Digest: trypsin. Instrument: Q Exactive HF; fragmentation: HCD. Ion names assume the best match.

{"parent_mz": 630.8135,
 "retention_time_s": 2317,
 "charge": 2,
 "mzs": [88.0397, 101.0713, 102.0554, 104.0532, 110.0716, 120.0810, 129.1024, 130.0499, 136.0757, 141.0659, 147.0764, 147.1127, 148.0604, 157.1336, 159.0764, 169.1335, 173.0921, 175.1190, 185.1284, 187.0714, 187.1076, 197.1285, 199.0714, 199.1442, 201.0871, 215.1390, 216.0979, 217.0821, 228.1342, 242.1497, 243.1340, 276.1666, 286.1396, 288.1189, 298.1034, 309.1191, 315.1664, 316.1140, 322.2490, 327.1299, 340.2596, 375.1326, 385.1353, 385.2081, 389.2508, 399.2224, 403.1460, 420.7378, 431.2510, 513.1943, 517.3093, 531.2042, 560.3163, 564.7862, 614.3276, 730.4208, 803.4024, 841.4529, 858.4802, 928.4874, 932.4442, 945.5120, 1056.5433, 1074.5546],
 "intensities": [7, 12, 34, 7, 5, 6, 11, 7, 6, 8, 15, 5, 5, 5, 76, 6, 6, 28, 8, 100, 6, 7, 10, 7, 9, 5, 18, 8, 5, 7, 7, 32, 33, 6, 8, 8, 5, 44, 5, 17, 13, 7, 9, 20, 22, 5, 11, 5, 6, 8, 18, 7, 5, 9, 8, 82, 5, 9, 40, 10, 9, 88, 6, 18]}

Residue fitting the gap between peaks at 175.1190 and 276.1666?
A gap of 101.0476 fits threonine (T), residue mass 101.0477.

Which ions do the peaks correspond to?
175.1190 -> y1 +R; 276.1666 -> y2 +T; 389.2508 -> y3 +L; 517.3093 -> y4 +Q; 730.4208 -> y6 +VN; 858.4802 -> y7 +Q; 945.5120 -> y8 +S; 1074.5546 -> y9 +E; 187.0714 -> b2 +DA; 316.1140 -> b3 +E; 403.1460 -> b4 +S; 531.2042 -> b5 +Q; 614.3276 -> y5-17; 841.4529 -> y7-17; 420.7378 -> y7-18^2; 928.4874 -> y8-17; 1056.5433 -> y9-18; 564.7862 -> y10-17^2; 298.1034 -> b3-18; 385.1353 -> b4-18; 513.1943 -> b5-18; 88.0397 -> a1; 159.0764 -> a2; 288.1189 -> a3; 173.0921 -> internal AE-28; 197.1285 -> internal LT-18; 199.0714 -> internal ES-18; 201.0871 -> internal AE; 215.1390 -> internal LT; 216.0979 -> internal SQ; 217.0821 -> internal ES; 228.1342 -> internal QV; 242.1497 -> internal QL; 315.1664 -> internal SQV; 101.0713 -> Imm-Q; 102.0554 -> Imm-E

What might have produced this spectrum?
1) DAESQVNQLTR (confidence 99%)

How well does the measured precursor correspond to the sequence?
Against the calculated m/z of 630.8126, the error is +1.5 ppm.

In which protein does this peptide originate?
Myosin-4 (unc-54, P02566), residues 1302 to 1312.

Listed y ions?
y1, y2, y3, y4, y6, y7, y8 and y9.

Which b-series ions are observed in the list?
b2, b3, b4 and b5.